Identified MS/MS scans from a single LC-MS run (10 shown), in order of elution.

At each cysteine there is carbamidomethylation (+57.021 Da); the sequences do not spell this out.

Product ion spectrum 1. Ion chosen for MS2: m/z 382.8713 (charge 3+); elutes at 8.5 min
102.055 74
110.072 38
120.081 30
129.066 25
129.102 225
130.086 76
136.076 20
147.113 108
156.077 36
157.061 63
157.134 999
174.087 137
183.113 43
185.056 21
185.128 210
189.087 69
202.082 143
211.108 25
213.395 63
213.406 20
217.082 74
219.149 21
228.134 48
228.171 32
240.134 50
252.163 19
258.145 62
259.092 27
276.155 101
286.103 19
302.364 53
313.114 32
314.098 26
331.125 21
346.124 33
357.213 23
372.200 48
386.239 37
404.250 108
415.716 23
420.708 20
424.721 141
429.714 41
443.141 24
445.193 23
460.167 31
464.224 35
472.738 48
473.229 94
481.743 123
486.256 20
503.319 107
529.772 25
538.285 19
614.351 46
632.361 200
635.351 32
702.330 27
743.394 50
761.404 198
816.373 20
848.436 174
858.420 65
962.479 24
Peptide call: ALNSEEVKEK
Posterior probability: 99%
Modifications: none | Cleavages seen: 9 of 9 | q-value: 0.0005 | Order taken from the database: none
Fragment assignments:
- imm E, 102.055
- y1-18, 129.102
- y1-17, 130.086
- y1, 147.113
- a2, 157.134
- internal NS-28, 174.087
- b2, 185.128
- internal SE-28, 189.087
- internal NS, 202.082
- internal SE, 217.082
- internal LN, 228.134
- internal VK, 228.171
- y4^2, 252.163
- y2-18, 258.145
- internal EE, 259.092
- y2, 276.155
- internal NSE-18, 313.114
- internal NSE, 331.125
- internal SEE, 346.124
- internal EVK, 357.213
- y6-18^2, 372.200
- y3-18, 386.239
- y3, 404.250
- y7-18^2, 415.716
- y7^2, 424.721
- internal SEEV, 445.193
- internal NSEE, 460.167
- y8-18^2, 472.738
- y8-17^2, 473.229
- y8^2, 481.743
- internal EEVK, 486.256
- y4, 503.319
- y9-17^2, 529.772
- y9^2, 538.285
- y5-18, 614.351
- y5, 632.361
- y6-18, 743.394
- y6, 761.404
- y7, 848.436
- y8, 962.479

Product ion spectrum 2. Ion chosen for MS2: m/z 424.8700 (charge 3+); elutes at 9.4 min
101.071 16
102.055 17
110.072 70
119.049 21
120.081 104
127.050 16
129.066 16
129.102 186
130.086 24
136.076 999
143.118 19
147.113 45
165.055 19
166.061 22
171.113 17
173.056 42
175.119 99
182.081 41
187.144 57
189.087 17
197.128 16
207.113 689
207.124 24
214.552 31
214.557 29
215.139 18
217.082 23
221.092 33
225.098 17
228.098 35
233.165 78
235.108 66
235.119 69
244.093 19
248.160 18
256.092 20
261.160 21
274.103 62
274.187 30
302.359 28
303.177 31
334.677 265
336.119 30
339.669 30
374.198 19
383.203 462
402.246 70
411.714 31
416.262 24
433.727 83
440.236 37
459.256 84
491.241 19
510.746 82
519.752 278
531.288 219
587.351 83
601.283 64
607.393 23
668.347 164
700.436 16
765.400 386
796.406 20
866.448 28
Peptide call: AYGDTPHEQVR
Posterior probability: 99%
Modifications: none | Cleavages seen: 10 of 10 | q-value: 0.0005 | Order taken from the database: none
Fragment assignments:
- imm Q, 101.071
- imm E, 102.055
- imm H, 110.072
- imm Y, 136.076
- internal GD, 173.056
- y1, 175.119
- internal DT-28, 189.087
- a2, 207.113
- internal PH-28, 207.124
- internal DT, 217.082
- internal YG, 221.092
- b2, 235.108
- internal PH, 235.119
- internal GDT-18, 256.092
- internal GDT, 274.103
- y2, 274.187
- y5^2, 334.677
- internal YGD, 336.119
- y6-18^2, 374.198
- y6^2, 383.203
- y3, 402.246
- y7^2, 433.727
- y8^2, 491.241
- y9-18^2, 510.746
- y9^2, 519.752
- y4, 531.288
- y10^2, 601.283
- y5, 668.347
- y6, 765.400
- y7, 866.448

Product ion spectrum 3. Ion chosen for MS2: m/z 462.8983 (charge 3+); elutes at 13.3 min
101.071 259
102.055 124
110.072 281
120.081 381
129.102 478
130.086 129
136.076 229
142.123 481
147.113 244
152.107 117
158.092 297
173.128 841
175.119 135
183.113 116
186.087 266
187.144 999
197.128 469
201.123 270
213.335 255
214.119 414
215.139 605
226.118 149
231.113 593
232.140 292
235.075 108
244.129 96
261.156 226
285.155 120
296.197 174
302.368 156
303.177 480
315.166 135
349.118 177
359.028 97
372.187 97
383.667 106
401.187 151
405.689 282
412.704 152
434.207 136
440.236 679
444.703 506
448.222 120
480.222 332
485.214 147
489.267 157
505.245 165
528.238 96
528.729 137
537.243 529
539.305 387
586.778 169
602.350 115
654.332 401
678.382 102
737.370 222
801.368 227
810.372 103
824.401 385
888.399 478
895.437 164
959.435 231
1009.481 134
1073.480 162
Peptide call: ITVNASM[+15.9949]DVHAGR
Posterior probability: 99%
Modifications: oxidation on M7 | Cleavages seen: 11 of 12 | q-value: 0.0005 | Order taken from the database: I1-T2
Fragment assignments:
- imm H, 110.072
- y1-17, 158.092
- internal TV-28, 173.128
- y1, 175.119
- internal TV-18, 183.113
- internal NA, 186.087
- a2, 187.144
- b2-18, 197.128
- internal TV, 201.123
- internal VN, 214.119
- b2, 215.139
- y2, 232.140
- internal SM[+15.9949], 235.075
- internal VNA, 285.155
- b3-18, 296.197
- y3, 303.177
- internal TVN, 315.166
- internal VNAS, 372.187
- y7^2, 401.187
- y8-64^2, 412.704
- y4, 440.236
- y8^2, 444.703
- y9-64^2, 448.222
- y9^2, 480.222
- y10-64^2, 505.245
- y10-18^2, 528.238
- y10-17^2, 528.729
- y10^2, 537.243
- y5, 539.305
- y11^2, 586.778
- y6, 654.332
- y7-64, 737.370
- y7, 801.368
- y8-64, 824.401
- y8, 888.399
- y9-64, 895.437
- y9, 959.435
- y10-64, 1009.481
- y10, 1073.480

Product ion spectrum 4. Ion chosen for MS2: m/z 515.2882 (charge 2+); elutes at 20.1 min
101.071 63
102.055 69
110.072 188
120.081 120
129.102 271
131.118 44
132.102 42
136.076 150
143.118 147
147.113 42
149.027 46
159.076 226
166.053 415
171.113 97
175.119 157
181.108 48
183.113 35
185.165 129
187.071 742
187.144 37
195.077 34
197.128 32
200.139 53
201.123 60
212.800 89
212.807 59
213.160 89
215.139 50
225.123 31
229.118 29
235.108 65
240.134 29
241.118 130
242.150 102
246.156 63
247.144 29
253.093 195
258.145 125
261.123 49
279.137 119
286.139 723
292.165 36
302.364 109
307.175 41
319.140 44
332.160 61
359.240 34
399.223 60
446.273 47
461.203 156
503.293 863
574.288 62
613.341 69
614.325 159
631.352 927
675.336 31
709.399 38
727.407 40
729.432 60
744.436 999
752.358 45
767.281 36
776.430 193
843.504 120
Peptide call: DAVLQGSLAR
Posterior probability: 99%
Modifications: none | Cleavages seen: 8 of 9 | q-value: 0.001 | Order taken from the database: D1-A2
Fragment assignments:
- imm Q, 101.071
- internal AV-28, 143.118
- a2, 159.076
- internal AV, 171.113
- y1, 175.119
- internal SL-18, 183.113
- internal VL-28, 185.165
- b2, 187.071
- internal SL, 201.123
- internal VL, 213.160
- internal LQ, 242.150
- y2, 246.156
- a3, 258.145
- b3, 286.139
- y6-18^2, 307.175
- y3, 359.240
- b4, 399.223
- y4, 446.273
- y5, 503.293
- y6-18, 613.341
- y6-17, 614.325
- y6, 631.352
- y7-17, 727.407
- y7, 744.436
- y8, 843.504

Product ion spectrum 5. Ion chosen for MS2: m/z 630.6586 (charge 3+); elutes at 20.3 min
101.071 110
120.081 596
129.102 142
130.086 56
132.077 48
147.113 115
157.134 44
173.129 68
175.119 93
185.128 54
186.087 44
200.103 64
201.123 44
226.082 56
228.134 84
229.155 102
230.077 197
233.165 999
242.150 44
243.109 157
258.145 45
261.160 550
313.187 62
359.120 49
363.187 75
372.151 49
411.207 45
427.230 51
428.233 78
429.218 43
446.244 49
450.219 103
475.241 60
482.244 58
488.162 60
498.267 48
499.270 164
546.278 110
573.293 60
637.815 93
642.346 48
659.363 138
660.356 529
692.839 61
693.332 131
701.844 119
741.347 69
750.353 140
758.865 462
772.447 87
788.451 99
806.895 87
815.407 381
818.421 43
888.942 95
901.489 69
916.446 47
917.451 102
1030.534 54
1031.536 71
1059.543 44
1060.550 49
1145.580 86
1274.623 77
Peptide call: LFINQENNEKPLSSEK
Posterior probability: 99%
Modifications: none | Cleavages seen: 12 of 15 | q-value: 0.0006 | Order taken from the database: N8-E9, P11-L12, S14-E15
Fragment assignments:
- imm Q, 101.071
- imm F, 120.081
- y1-18, 129.102
- y1-17, 130.086
- y1, 147.113
- internal LS-28, 173.129
- internal LS, 201.123
- internal IN, 228.134
- a2, 233.165
- internal NQ, 243.109
- y2-18, 258.145
- b2, 261.160
- y3, 363.187
- internal NQE, 372.151
- y4, 450.219
- y5-17, 546.278
- y10^2, 573.293
- y11^2, 637.815
- y6-18, 642.346
- y6, 660.356
- y12-18^2, 692.839
- y12-17^2, 693.332
- y12^2, 701.844
- y13-17^2, 750.353
- y13^2, 758.865
- y7, 788.451
- y14-17^2, 806.895
- y14^2, 815.407
- y15^2, 888.942
- y9, 1031.536
- y10, 1145.580
- y11, 1274.623

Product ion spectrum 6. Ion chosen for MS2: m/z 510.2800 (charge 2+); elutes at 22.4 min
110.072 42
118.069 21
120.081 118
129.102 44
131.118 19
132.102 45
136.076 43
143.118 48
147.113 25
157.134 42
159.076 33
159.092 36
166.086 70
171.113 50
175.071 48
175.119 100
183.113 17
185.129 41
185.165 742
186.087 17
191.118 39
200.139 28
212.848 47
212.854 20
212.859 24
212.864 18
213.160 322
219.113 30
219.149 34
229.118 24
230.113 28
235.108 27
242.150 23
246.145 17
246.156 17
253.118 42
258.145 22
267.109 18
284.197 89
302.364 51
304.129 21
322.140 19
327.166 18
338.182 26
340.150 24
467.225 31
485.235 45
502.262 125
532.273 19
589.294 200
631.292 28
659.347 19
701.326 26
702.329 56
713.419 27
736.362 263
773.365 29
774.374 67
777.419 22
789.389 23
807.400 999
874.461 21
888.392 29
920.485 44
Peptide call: VIAFSPTER
Posterior probability: 99%
Modifications: none | Cleavages seen: 6 of 8 | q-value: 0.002 | Order taken from the database: P6-E8
Fragment assignments:
- imm F, 120.081
- internal IA-28, 157.134
- y1, 175.119
- internal IA, 185.129
- a2, 185.165
- internal AF-28, 191.118
- b2, 213.160
- internal AF, 219.113
- internal FS, 235.108
- b3, 284.197
- y4-17, 485.235
- y4, 502.262
- y5, 589.294
- y6, 736.362
- y7-18, 789.389
- y7, 807.400
- y8, 920.485

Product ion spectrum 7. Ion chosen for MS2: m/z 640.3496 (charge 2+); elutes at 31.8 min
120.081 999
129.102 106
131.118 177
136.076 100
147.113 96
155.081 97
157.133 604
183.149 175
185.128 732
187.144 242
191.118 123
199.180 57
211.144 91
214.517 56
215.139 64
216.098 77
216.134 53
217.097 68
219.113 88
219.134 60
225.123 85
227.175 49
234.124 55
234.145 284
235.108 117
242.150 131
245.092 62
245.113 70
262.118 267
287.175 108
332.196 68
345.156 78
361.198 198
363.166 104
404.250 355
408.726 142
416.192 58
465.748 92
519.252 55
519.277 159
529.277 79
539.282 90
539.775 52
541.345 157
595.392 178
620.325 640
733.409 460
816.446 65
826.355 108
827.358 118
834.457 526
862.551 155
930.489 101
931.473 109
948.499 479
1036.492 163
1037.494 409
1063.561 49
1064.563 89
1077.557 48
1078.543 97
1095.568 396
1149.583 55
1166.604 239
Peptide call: IAFNTITDGISK
Posterior probability: 99%
Modifications: none | Cleavages seen: 10 of 11 | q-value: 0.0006 | Order taken from the database: G9-I10
Fragment assignments:
- imm F, 120.081
- y1-18, 129.102
- y1, 147.113
- a2, 157.133
- b2, 185.128
- internal TI-28, 187.144
- internal AF-28, 191.118
- internal TI, 215.139
- internal NT, 216.098
- y2-18, 216.134
- internal AF, 219.113
- internal FN-28, 234.124
- y2, 234.145
- internal FN, 262.118
- b3, 332.196
- internal FNT-18, 345.156
- internal FNT, 363.166
- y4, 404.250
- y8-18^2, 408.726
- y9-18^2, 465.748
- y5, 519.277
- b5-18, 529.277
- y10-18^2, 539.282
- y10-17^2, 539.775
- y6, 620.325
- y7, 733.409
- y8-18, 816.446
- y8, 834.457
- y9-18, 930.489
- y9-17, 931.473
- y9, 948.499
- y10-18, 1077.557
- y10-17, 1078.543
- y10, 1095.568
- y11-17, 1149.583
- y11, 1166.604

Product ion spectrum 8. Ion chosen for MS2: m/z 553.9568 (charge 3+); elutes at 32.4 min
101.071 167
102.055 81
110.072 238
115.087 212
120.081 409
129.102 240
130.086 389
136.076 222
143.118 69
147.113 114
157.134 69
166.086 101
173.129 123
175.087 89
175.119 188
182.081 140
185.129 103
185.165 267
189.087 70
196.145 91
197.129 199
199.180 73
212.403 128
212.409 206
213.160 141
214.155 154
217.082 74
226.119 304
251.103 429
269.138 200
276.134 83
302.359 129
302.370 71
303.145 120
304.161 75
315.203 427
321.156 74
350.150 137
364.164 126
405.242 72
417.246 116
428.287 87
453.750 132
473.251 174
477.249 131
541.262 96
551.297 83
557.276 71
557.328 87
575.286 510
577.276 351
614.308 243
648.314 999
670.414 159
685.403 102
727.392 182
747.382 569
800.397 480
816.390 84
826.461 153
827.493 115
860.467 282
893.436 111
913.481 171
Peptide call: QLTSEFQVIHLCGK
Posterior probability: 99%
Modifications: only the fixed ones | Cleavages seen: 7 of 13 | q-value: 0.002 | Order taken from the database: Q1-E5, F6-Q7, C12-G13
Fragment assignments:
- a1, 101.071
- imm E, 102.055
- imm H, 110.072
- imm F, 120.081
- y1-18, 129.102
- y1-17, 130.086
- y1, 147.113
- a2, 214.155
- a3, 315.203
- y3, 364.164
- y4, 477.249
- b5-18, 541.262
- y9^2, 551.297
- y5, 614.308
- y6, 727.392
- b7-18, 816.390
- y7, 826.461

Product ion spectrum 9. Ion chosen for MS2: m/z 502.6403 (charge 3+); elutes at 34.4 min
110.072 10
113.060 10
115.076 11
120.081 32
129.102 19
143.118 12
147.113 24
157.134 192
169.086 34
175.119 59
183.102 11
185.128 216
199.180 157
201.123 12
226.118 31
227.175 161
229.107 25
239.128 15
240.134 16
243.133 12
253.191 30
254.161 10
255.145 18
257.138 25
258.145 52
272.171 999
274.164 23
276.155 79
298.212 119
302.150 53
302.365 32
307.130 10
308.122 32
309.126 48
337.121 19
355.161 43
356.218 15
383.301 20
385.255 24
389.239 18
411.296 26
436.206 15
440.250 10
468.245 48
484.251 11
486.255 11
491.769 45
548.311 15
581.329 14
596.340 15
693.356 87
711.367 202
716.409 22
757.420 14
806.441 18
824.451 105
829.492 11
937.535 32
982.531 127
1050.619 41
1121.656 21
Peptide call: LALIIPQEIKDPR
Posterior probability: 99%
Modifications: none | Cleavages seen: 7 of 12 | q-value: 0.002 | Order taken from the database: L1-A2, P6-Q7, E8-D11
Fragment assignments:
- a2, 157.134
- y1, 175.119
- b2, 185.128
- internal LI-28, 199.180
- internal PQ, 226.118
- internal LI, 227.175
- internal EI, 243.133
- y2-18, 254.161
- y2-17, 255.145
- y2, 272.171
- b3, 298.212
- internal PQE, 355.161
- a4, 383.301
- b4, 411.296
- internal IPQE, 468.245
- internal EIKD, 486.255
- y8^2, 491.769
- y9^2, 548.311
- y10-17^2, 596.340
- internal PQEIKD, 711.367
- y6, 757.420
- y8, 982.531

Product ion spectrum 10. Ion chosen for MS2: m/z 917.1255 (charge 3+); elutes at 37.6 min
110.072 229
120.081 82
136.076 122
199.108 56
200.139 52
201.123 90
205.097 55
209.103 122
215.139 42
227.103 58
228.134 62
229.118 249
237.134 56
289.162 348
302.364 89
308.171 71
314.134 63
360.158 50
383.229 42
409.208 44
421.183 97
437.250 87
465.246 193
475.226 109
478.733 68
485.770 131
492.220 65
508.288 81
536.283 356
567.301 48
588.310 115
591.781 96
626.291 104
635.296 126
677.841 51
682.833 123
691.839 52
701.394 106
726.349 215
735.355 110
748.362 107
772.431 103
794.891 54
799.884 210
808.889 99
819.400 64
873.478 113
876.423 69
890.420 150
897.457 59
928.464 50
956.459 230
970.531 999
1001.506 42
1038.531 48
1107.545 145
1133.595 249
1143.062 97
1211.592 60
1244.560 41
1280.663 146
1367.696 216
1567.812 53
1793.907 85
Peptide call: VEVHAPDAHPESISFYPTALIADNR
Posterior probability: 99%
Modifications: none | Cleavages seen: 19 of 24 | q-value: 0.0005 | Order taken from the database: V1-E2, P6-D7, P10-E11, A22-D23, N24-R25
Fragment assignments:
- imm H, 110.072
- imm F, 120.081
- imm Y, 136.076
- internal PT, 199.108
- a2, 201.123
- internal HA, 209.103
- internal PE, 227.103
- b2, 229.118
- internal VH, 237.134
- y2, 289.162
- internal VHA, 308.171
- internal PES, 314.134
- internal PTAL, 383.229
- internal HAPD, 421.183
- a4, 437.250
- b4, 465.246
- y4, 475.226
- b9^2, 478.733
- y9^2, 485.770
- a5, 508.288
- b5, 536.283
- y10^2, 567.301
- y5, 588.310
- b11^2, 591.781
- b12-18^2, 626.291
- b12^2, 635.296
- b13-18^2, 682.833
- b13^2, 691.839
- y6, 701.394
- b14-18^2, 726.349
- b14^2, 735.355
- b7, 748.362
- y7, 772.431
- b15-18^2, 799.884
- b15^2, 808.889
- b8, 819.400
- y8, 873.478
- b16^2, 890.420
- y16^2, 897.457
- a9, 928.464
- b9, 956.459
- y9, 970.531
- y18^2, 1001.506
- y20^2, 1107.545
- y10, 1133.595
- y21^2, 1143.062
- y22^2, 1211.592
- y11, 1280.663
- y12, 1367.696
- y14, 1567.812
- y16, 1793.907

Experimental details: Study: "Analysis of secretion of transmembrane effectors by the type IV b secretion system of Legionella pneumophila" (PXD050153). The biological source of the sample is Legionella pneumophila. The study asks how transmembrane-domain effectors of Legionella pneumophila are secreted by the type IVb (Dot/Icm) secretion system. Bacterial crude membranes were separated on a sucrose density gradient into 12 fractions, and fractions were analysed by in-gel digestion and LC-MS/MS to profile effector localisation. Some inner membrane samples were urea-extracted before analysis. Peptides were generated by digestion with trypsin. Acquired on Q Exactive with HCD.